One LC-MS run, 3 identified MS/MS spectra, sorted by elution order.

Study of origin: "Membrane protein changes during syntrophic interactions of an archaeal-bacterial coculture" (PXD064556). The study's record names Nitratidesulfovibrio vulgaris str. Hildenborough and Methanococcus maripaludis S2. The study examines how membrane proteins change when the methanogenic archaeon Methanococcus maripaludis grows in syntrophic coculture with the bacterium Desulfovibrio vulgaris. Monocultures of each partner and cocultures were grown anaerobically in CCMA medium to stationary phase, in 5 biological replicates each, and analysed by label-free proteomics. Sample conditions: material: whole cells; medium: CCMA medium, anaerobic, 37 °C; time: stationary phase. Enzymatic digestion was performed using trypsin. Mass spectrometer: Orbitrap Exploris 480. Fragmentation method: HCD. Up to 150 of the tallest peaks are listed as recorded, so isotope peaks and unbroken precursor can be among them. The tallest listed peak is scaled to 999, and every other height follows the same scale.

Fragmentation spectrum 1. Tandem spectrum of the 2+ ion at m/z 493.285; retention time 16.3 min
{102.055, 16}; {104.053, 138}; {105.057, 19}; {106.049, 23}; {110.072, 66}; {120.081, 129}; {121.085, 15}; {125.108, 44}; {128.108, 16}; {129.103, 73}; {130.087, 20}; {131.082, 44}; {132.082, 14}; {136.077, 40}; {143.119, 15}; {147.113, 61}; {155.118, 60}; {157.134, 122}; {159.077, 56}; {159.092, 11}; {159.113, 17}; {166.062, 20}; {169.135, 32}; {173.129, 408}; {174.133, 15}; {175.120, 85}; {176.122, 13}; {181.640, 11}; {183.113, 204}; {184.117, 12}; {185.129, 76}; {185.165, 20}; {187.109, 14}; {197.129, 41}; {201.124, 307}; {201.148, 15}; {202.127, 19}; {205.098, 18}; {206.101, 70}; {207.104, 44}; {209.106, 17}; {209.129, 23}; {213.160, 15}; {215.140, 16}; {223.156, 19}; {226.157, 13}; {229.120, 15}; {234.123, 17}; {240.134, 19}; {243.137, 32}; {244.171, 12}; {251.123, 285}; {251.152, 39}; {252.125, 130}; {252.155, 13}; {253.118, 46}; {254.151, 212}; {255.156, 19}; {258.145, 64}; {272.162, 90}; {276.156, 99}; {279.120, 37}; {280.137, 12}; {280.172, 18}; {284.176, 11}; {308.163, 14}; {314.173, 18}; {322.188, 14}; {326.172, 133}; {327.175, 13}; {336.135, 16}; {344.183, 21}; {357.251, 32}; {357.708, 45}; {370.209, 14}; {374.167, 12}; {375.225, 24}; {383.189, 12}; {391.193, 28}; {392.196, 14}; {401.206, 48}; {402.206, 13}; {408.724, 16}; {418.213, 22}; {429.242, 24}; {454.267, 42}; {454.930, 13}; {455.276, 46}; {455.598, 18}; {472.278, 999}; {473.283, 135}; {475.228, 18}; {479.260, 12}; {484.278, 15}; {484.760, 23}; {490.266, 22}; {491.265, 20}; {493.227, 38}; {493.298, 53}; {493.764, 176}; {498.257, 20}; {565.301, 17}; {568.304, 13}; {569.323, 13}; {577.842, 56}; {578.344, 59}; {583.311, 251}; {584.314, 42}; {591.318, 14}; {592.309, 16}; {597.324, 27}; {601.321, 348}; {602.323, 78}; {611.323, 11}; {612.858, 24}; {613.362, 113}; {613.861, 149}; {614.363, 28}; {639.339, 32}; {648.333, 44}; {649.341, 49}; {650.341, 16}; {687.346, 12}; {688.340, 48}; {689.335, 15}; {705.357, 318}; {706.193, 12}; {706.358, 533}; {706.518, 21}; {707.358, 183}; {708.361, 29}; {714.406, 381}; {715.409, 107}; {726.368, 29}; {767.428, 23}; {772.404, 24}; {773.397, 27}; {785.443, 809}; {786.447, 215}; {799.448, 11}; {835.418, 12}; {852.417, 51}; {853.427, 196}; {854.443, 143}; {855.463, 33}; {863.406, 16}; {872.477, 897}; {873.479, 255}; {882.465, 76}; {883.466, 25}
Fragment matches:
147.113	y1+ +K
276.156	y2+ +E
375.225	y3+ +V
472.278	y4+ +P
601.321	y5+ +E
714.406	y6+ +I
357.708	y6++
785.443	y7+ +A
872.477	y8+ +S
201.124	b2+ +LS
272.162	b3+ +A
129.103	y1-H2O+
130.087	y1-NH3+
258.145	y2-H2O+
454.267	y4-H2O+
583.311	y5-H2O+
767.428	y7-H2O+
183.113	b2-H2O+
254.151	b3-H2O+
173.129	a2+
484.278	p-H2O++
131.082	SA-CO internal
157.134	AI-CO internal
159.077	SA internal
169.135	PV-CO internal
185.129	AI internal
197.129	PV internal
215.140	IE-CO internal
229.120	VE internal
243.137	IE internal
308.163	EPV-H2O internal
314.173	AIE internal
326.172	EPV internal
401.206	SAIE internal
102.055	immonium E
174.133	a2+ M+1
184.117	b2-H2O+ M+1
202.127	b2+ M+1
255.156	b3-H2O+ M+1
327.175	EPV internal M+1
402.206	SAIE internal M+1
473.283	y4+ M+1
584.314	y5-H2O+ M+1
602.323	y5+ M+1
715.409	y6+ M+1
786.447	y7+ M+1
873.479	y8+ M+1
Potential peptides:
#1 LSAIEPVEK (confidence 99%)
Molecular formula: C44H76N10O15
Order taken from the database: none
Likely interfering peptide: MFGGTVSER/2 at m/z 492.24, with y1+ 175.120, b2+ 279.120, y3+ 391.193, y4+ 490.266, y6+ 648.333, y7+ 705.357

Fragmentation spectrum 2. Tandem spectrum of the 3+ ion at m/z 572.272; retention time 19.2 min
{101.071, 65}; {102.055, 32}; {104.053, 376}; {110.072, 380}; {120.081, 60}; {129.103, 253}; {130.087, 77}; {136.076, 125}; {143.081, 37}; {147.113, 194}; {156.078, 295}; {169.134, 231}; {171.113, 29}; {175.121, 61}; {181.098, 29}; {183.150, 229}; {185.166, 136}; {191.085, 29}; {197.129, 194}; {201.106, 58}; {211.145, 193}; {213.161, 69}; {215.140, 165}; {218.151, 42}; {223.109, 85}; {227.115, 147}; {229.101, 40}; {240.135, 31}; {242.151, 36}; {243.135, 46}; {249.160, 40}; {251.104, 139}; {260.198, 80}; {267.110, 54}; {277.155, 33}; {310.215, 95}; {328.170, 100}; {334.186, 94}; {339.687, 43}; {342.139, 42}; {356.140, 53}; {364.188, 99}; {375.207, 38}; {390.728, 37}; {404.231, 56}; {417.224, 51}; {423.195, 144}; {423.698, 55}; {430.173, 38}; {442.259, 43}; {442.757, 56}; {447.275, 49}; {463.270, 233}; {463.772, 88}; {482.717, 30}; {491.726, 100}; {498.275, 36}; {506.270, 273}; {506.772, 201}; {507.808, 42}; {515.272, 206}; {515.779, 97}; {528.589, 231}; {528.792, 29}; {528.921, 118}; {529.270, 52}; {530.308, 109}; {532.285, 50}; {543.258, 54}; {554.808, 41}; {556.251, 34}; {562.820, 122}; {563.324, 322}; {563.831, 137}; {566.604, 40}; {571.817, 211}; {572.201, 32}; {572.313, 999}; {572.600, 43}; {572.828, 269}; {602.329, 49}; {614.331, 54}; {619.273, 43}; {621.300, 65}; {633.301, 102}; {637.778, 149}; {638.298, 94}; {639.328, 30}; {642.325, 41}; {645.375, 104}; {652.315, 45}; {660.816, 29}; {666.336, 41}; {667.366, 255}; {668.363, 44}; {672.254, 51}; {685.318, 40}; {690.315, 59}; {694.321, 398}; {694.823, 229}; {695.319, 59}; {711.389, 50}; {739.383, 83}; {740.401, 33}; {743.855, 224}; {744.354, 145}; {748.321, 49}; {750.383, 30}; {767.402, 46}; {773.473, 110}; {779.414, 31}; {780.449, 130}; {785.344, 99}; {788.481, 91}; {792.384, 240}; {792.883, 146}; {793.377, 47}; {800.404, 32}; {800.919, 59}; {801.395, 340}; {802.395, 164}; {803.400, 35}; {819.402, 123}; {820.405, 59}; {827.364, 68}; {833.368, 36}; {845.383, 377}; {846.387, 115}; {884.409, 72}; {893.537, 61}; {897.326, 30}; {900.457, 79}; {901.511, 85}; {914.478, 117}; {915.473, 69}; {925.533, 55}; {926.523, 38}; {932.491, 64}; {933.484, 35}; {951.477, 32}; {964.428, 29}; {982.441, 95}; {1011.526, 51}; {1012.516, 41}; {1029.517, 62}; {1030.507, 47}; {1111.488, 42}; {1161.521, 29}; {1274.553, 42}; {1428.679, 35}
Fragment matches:
156.078	y1+ +H
227.115	y2+ +A
342.139	y3+ +D
633.301	y5+ +YK
748.321	y6+ +D
845.383	y7+ +P
423.195	y7++
982.441	y8+ +H
491.726	y8++
1111.488	y9+ +E
556.251	y9++
1274.553	y10+ +Y
637.778	y10++
694.321	y11++ +L
743.855	y12++ +V
792.384	y13++ +P
528.589	y13+++
229.101	b2+ +MP
328.170	b3+ +V
827.364	y7-H2O+
964.428	y8-H2O+
482.717	y8-H2O++
685.318	y11-H2O++
201.106	a2+
310.215	PVL internal
430.173	YEH internal
543.258	LYEH internal
619.273	PDYKD internal
690.315	PDYKDA internal
739.383	PVLYEH internal
102.055	immonium E
104.053	immonium M
110.072	immonium H
136.076	immonium Y
423.698	y7++ M+1
528.921	y13+++ M+1
694.823	y11++ M+1
695.319	y11++ M+2
744.354	y12++ M+1
792.883	y13++ M+1
846.387	y7+ M+1
Potential peptides:
#1 MPVLYEHPDYKDAH (confidence 99%)
Molecular formula: C78H111N19O23S
Order taken from the database: Y10-K11

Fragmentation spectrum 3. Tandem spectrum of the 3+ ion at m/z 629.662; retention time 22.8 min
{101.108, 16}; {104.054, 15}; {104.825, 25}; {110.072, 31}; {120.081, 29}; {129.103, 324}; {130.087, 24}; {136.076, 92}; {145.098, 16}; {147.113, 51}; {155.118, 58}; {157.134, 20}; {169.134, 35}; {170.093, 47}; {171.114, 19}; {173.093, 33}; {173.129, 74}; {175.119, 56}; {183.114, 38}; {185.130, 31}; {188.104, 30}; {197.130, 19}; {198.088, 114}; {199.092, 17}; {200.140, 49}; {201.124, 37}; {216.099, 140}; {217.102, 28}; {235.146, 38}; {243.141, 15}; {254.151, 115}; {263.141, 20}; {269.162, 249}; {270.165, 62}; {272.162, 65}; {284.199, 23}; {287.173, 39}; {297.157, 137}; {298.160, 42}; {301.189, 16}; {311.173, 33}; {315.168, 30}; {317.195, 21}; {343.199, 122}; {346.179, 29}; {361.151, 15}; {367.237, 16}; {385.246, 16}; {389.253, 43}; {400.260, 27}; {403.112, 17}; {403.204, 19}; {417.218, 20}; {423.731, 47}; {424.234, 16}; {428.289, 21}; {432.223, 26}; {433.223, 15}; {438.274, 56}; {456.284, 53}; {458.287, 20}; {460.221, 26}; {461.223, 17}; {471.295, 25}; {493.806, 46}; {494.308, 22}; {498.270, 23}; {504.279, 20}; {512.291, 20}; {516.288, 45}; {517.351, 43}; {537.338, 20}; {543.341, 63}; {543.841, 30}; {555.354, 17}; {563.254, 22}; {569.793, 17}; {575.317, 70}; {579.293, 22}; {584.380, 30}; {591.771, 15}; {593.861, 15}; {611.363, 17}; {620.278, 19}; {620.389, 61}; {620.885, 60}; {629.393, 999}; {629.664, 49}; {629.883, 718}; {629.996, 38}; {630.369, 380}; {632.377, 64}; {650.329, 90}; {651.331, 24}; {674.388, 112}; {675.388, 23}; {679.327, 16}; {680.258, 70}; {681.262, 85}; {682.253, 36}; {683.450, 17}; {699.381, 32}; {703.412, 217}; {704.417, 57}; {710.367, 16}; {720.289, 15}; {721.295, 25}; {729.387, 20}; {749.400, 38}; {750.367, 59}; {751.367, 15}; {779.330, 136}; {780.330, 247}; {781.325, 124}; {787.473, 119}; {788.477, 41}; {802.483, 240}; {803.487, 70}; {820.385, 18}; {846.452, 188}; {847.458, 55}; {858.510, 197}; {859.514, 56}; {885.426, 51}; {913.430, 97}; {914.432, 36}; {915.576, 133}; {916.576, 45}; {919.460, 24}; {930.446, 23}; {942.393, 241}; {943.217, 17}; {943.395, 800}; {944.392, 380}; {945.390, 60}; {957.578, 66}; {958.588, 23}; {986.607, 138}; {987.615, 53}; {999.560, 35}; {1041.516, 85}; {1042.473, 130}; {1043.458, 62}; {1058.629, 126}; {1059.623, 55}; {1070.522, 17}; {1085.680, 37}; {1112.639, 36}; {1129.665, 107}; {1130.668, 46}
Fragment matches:
175.119	y1+ +R
317.195	y3+ +AA
432.223	y4+ +D
579.293	y5+ +F
650.329	y6+ +A
749.400	y7+ +V
846.452	y8+ +P
423.731	y8++
679.327	b5+
750.367	b6+ +A
913.430	b7+ +Y
1041.516	b8+ +K
569.793	b9++ +P
120.081	b2-NH3++
651.331	a5+
629.664	p+++
101.108	immonium K
104.054	immonium M
136.076	immonium Y
424.234	y8++ M+1
433.223	y4+ M+1
629.996	p+++ M+1
751.367	b6+ M+1
847.458	y8+ M+1
914.432	b7+ M+1
Potential peptides:
#1 VREYMAYKPVAFDAAR (confidence 90%)
Molecular formula: C86H131N23O23S
Order taken from the database: V1-M5
Likely interfering peptide: KATVALVADTLR/2 at m/z 629.38, with b2+ 200.140, b3+ 301.189, y3+ 389.253, b4+ 400.260, b5+ 471.295, y4+ 504.279, y5+ 575.317, b6+ 584.380, y6+ 674.388, b7+ 683.450, y7+ 787.473, y8+ 858.510, y9+ 957.578, y10+ 1058.629, y11+ 1129.665